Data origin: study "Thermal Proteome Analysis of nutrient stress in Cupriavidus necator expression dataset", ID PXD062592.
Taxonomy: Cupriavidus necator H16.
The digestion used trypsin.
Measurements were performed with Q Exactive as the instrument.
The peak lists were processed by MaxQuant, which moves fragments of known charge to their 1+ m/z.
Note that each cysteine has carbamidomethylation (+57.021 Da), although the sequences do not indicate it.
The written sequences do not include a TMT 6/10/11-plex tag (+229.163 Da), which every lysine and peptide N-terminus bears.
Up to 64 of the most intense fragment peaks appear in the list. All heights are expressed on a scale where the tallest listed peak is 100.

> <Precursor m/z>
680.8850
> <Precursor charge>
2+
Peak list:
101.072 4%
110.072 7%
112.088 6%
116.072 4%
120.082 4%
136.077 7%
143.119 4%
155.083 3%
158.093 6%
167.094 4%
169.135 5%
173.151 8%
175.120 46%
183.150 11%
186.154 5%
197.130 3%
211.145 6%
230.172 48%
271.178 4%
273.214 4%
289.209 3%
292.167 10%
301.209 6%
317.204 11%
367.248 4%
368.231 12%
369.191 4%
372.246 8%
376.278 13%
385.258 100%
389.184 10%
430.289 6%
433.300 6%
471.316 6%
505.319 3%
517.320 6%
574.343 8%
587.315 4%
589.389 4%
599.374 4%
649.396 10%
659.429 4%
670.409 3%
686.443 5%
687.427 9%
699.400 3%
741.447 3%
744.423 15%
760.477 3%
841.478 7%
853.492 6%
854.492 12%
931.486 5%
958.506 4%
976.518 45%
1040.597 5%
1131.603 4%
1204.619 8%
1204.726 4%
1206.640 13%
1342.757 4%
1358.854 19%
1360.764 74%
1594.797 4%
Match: SLSGLSSDPIR (prob. 99%)
Molecular formula: C55[13C]4H102N15[15N]O20 | Monoisotopic mass: 1359.7561 Da | Explained intensity: 59% | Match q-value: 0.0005 | Source protein: Cbb3-type cytochrome c oxidase subunit (ccoP, Q0K9A9) | Location: 207-217 | Organism: Cupriavidus necator
Peak labels: immonium R-NH3 (112.09), y1-NH3 (158.09), y1 (175.12), intact tag (230.17), y2-NH3 (271.18), a1 (289.21), b1 (317.20), y3-H2O (367.25), y3-NH3 (368.23), y3 (385.26), b2 (430.29), b3 (517.32), b4 (574.34), y5 (587.32), a5 (659.43), b5 (687.43), y9 (931.49), b8-H2O (958.51), b8 (976.52), precursor (1360.76)